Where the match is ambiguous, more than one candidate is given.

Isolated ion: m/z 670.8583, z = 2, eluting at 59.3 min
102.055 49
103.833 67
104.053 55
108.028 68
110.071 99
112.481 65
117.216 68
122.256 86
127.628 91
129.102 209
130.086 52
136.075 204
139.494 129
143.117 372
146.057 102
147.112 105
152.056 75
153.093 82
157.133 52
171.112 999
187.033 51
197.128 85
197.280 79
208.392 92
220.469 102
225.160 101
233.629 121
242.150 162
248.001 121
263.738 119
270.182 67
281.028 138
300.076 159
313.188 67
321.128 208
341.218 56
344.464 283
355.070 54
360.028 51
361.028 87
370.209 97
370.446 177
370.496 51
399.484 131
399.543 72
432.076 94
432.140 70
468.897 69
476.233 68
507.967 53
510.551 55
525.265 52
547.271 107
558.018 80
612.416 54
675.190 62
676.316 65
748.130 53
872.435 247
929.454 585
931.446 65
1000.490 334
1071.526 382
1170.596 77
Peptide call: VAVAAGPVEAAEEK - 99%
Modified residues: none | Formula: C58H97N15O21 | Precursor mass error: +2.8 ppm | Specificity: one end was not made by the enzyme | Order not fixed by the main ion series: V1-A2, P7-V8, A11-E13
Explained peaks:
102.055 49 imm E
103.833 67 ?
104.053 55 ?
108.028 68 ?
110.071 99 ?
112.481 65 ?
117.216 68 ?
122.256 86 ?
127.628 91 ?
129.102 209 y1-H2O
130.086 52 y1-NH3
136.075 204 ?
139.494 129 ?
143.117 372 a2
146.057 102 ?
147.112 105 y1
152.056 75 ?
153.093 82 ?
157.133 52 ?
171.112 999 b2
187.033 51 ?
197.128 85 int PV
197.280 79 ?
208.392 92 ?
220.469 102 ?
225.160 101 ?
233.629 121 ?
242.150 162 int AVA
248.001 121 ?
263.738 119 ?
270.182 67 b3
281.028 138 ?
300.076 159 ?
313.188 67 int AVAA
321.128 208 ?
341.218 56 b4
344.464 283 ?
355.070 54 ?
360.028 51 ?
361.028 87 ?
370.209 97 ?
370.446 177 ?
370.496 51 ?
399.484 131 ?
399.543 72 ?
432.076 94 ?
432.140 70 ?
468.897 69 ?
476.233 68 y4
507.967 53 ?
510.551 55 ?
525.265 52 ?
547.271 107 y5
558.018 80 ?
612.416 54 ?
675.190 62 ?
676.316 65 y6
748.130 53 ?
872.435 247 y8
929.454 585 y9
931.446 65 ?
1000.490 334 y10
1071.526 382 y11
1170.596 77 y12

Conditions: The sample: material: cell-free expression reaction (PURE system); time: 16 h at 37 °C; extract: tryptic digest. Digest: trypsin. The mass spectrometer was Q Exactive.